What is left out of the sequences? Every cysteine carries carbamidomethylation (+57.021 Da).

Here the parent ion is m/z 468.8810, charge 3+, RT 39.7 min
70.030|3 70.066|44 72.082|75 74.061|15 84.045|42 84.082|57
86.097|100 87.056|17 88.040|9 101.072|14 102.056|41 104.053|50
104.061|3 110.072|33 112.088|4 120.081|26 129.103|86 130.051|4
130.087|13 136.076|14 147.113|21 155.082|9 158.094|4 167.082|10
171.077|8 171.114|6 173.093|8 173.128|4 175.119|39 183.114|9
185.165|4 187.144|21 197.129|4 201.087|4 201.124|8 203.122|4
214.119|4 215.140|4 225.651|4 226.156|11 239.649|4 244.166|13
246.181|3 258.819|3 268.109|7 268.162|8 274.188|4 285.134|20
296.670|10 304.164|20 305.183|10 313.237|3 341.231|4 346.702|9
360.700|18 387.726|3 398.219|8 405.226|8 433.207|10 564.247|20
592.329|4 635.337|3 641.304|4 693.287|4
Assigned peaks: Imm-E-H2O = 84.045, Imm-L/I = 86.097, Imm-E = 102.056, Imm-M = 104.053, Imm-H = 110.072, Imm-R-NH3 = 112.088, Imm-F = 120.081, y1-NH3 = 158.094, y1 = 175.119, b2 = 285.134, y2 = 304.164, b3 = 398.219, y3 = 433.207, y4 = 564.247, b6 = 641.304, y5 = 693.287
Call: FHLGGEAEMEER, probability 99%
PTMs: none
Monoisotopic mass: 1403.6140 Da
Matched intensity: 41%
Backbone bonds with an ion: 8 of 11
Protein match: LanC like 2 (LANCL2, A0ABI7XJJ0)
Precursor neutral mass: 1403.621 Da

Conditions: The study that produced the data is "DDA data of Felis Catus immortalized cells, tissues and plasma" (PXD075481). The specimen is from Felis catus. Sample details: material: brain tissue; health: healthy. The digestion used trypsin. How were the spectra acquired? On Q Exactive HF, using HCD.